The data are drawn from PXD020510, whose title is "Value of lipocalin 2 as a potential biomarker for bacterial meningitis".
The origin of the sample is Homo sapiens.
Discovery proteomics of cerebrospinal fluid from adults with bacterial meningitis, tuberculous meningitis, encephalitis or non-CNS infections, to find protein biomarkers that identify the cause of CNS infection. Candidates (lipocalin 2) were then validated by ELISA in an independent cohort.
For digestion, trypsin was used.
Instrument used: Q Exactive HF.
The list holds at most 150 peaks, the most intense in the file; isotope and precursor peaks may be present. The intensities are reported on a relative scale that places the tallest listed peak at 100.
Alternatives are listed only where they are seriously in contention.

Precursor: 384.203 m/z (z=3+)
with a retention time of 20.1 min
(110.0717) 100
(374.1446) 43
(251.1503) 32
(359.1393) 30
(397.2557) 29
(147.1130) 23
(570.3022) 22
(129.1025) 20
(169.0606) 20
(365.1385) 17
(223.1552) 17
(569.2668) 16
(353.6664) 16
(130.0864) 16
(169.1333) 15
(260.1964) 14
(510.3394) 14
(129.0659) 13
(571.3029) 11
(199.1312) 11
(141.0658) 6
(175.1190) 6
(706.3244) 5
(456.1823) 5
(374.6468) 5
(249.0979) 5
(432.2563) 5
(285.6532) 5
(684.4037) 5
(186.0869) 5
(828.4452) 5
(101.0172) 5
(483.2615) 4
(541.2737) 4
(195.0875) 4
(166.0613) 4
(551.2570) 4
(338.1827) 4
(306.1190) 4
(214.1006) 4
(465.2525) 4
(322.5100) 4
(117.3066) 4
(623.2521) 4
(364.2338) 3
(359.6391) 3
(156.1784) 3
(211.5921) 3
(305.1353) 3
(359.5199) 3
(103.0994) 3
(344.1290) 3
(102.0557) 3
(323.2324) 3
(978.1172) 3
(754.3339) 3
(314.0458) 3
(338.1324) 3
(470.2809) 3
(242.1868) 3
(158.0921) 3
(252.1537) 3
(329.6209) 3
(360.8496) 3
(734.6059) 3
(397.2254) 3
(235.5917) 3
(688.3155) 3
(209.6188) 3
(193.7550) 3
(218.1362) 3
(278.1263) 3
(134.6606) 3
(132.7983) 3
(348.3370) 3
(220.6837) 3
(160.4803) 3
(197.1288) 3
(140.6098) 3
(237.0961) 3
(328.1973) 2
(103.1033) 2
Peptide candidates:
1) GQHGSSSLHIK (confidence 0.99)
PTMs: none
Theoretical neutral mass: 1149.5891 Da
Explained intensity: 41%
Taxon: Homo sapiens
Order taken from the database: G1-Q2, H3-S5
Identified fragments:
imm H: 110.07
y1-H2O: 129.10
y1-NH3: 130.09
y1: 147.11
a2: 158.09
b2-NH3: 169.06
b2: 186.09
y3++: 199.13
y2-H2O: 242.19
y2: 260.20
b3-H2O: 305.14
b3-NH3: 306.12
y9+++: 322.51
SLH internal: 338.18
LHI internal: 364.23
y3: 397.26
y9++: 483.26
y4: 510.34
b7-H2O: 623.25
y6: 684.40